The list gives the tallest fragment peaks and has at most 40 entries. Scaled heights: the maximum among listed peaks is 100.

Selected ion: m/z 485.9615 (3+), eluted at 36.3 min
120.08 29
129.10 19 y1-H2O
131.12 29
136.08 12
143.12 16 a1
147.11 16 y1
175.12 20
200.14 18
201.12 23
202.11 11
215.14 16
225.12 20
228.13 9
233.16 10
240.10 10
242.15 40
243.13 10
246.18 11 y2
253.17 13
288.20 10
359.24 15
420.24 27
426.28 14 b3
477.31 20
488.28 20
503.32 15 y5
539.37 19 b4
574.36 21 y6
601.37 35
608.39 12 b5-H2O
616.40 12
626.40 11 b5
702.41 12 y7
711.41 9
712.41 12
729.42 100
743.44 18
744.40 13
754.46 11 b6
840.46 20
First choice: [+57.0215]-IRVLSQQAASVVK
Est. probability: 55%

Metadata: Biological source: Homo sapiens. The sample was digested using trypsin. Mass spectrometer Q Exactive, fragmentation HCD.